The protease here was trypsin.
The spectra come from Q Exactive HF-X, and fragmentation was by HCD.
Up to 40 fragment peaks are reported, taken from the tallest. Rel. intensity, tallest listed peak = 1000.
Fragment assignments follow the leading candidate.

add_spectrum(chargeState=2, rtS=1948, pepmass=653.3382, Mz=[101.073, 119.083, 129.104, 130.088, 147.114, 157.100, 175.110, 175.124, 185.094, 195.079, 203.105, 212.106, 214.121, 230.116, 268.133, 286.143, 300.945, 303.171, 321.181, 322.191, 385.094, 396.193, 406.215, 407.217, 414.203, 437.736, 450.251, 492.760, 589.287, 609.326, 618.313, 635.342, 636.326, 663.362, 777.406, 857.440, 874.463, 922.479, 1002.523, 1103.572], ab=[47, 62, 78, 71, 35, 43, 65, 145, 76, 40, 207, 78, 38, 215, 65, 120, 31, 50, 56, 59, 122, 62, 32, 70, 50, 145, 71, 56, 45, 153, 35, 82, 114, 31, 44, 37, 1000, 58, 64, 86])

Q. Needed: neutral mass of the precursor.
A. Neutral mass = 2 × (m/z − 1.00728) = 1304.662 Da.

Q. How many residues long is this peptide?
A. 11 residues long.

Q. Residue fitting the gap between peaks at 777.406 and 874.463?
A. Observed difference: 97.057. Matching residue: proline (P). Residue mass: 97.053.

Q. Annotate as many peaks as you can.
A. 322.191 [y2]; 450.251 [y3]; 663.362 [y5]; 777.406 [y6]; 874.463 [y7]; 437.736 [y7²⁺]; 1002.523 [y8]; 1103.572 [y9]; 203.105 [b2]; 857.440 [y7-NH3]; 185.094 [b2-H2O]; 286.143 [b3-H2O]; 414.203 [b4-H2O]; 175.110 [a2]; 212.106 [int. PN]; 214.121 [int. NV]; 230.116 [int. TQ]; 101.073 [immonium Q]

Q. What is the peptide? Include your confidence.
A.
* TTTQPNNVQFR: confident, 99%